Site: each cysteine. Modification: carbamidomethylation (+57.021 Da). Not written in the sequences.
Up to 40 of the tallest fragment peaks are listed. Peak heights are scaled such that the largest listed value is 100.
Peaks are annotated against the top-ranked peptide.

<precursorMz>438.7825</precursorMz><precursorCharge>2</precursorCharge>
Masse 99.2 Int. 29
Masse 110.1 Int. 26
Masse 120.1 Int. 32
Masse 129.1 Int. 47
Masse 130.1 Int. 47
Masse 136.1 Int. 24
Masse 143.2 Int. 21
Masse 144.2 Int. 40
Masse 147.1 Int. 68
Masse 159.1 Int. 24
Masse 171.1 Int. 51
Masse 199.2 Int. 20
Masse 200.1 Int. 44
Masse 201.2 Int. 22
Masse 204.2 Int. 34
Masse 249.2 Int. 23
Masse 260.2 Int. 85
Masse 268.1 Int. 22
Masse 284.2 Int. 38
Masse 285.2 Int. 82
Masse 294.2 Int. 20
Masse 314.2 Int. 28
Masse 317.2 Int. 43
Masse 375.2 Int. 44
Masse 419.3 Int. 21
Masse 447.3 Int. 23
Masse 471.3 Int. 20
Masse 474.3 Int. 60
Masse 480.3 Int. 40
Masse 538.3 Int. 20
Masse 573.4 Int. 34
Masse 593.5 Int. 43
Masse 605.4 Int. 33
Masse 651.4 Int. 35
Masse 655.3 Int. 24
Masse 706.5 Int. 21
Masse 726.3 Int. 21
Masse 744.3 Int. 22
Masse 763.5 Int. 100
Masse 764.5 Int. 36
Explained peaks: {"129.1": "y1-18", "136.1": "imm. Y", "143.2": "a2", "147.1": "y1", "171.1": "b2", "204.2": "y2", "284.2": "b3", "317.2": "y3", "480.3": "y4", "593.5": "y5", "706.5": "y6", "763.5": "y7", "764.5": "y7 M+1"}
Best match: IGILYLGK
Certainty: 99%
Modifications: none
Chemical formula: C43H73N9O10
Precursor error: +2.7 ppm
Backbone bonds with an ion: 7 of 7
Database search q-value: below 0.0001
Source protein: Oligopeptide/dipeptide ABC transporter, ATPase subunit (Nmar_0652, A9A3B9)
Observed mass: 875.550 Da

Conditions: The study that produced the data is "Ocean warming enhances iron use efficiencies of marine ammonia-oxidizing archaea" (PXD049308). Source organism: Nitrosopumilus maritimus SCM1. The sample: strain: SCM1; material: whole cells; medium: trace metal clean medium with 1 mM ammonia. enzyme=trypsin. What were the spectra measured on? Orbitrap Fusion. Fragment masses are of low resolution, good to about 0.5 m/z.